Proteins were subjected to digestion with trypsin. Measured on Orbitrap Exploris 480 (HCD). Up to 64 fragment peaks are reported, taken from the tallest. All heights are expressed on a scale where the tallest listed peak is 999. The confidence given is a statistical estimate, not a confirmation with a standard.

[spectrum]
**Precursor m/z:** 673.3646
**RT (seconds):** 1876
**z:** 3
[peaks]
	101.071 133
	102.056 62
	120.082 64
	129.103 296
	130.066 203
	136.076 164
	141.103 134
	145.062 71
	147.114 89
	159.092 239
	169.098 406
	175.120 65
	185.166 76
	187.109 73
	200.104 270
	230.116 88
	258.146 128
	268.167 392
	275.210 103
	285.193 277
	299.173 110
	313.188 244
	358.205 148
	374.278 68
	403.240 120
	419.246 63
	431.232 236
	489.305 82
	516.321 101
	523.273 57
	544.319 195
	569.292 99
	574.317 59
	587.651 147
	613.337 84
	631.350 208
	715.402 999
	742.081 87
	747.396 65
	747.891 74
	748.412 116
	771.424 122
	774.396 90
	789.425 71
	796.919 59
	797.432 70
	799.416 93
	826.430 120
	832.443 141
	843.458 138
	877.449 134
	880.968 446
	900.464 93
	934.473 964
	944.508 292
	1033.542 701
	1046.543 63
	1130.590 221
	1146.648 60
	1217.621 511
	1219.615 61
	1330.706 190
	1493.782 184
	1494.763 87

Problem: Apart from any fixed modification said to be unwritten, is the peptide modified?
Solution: Negative.

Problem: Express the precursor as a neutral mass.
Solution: By the relation M = (m/z − 1.00728) × 3, M is 2017.072 Da.

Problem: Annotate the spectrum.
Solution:
101.071  imm Q
102.056  imm E
129.103  y(1)-H2O+
136.076  imm Y
145.062  b(2)+
147.114  y(1)+
159.092  imm W
258.146  b(3)+
268.167  internal GIP
275.210  y(2)+
358.205  y(6)++
374.278  y(3)+
431.232  internal PAVY
489.305  y(4)+
544.319  internal PAVYL
569.292  internal PEDVK
587.651  y(15)+++
631.350  internal PAVYLS
715.402  y(6)+
747.396  y(12)++
747.891  y(12)++ 13C
796.919  y(13)++
826.430  y(7)-NH3+
832.443  y(14)++
843.458  y(7)+
880.968  y(15)++
944.508  y(8)+
1130.590  y(9)+
1217.621  y(10)+
1330.706  y(11)+
1493.782  y(12)+

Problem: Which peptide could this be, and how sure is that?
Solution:
  SGIPAVYLSWTQPEDVKK - 99%